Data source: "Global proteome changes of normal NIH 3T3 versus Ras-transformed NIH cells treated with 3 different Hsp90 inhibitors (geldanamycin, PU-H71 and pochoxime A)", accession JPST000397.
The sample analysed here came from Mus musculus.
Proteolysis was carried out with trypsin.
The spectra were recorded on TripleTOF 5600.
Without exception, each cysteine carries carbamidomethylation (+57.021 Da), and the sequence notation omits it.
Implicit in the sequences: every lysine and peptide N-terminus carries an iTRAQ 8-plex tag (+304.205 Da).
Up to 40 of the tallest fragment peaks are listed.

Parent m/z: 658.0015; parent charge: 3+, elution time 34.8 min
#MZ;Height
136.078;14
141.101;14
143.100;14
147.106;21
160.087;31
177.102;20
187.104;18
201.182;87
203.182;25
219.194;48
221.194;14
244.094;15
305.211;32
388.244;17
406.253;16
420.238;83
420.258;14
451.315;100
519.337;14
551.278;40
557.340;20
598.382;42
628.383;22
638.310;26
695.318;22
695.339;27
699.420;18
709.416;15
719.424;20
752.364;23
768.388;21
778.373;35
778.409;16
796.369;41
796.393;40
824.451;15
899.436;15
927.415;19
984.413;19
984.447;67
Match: DMSGTMGFNEFK
Chance of being right: 90%
PTMs: only the fixed ones; Molecular formula: C72[13C]14H134N20[15N]2O26S2; Calculated monoisotopic mass: 1970.9691 Da; Precursor error: +6.9 ppm; Bonds covered: 9 of 11; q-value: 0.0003; Taxon: Mus musculus; Order not fixed by the main ion series: F8-E10
Peak annotations: [(244.09, "int NE"), (305.21, "tag ion"), (420.24, "b1"), (451.32, "y1"), (551.28, "b2"), (598.38, "y2"), (638.31, "b3"), (695.34, "b4"), (709.42, "y3-H2O"), (768.39, "a5"), (778.37, "b5-H2O"), (796.39, "b5"), (824.45, "y4-NH3"), (927.42, "b6"), (984.45, "b7")]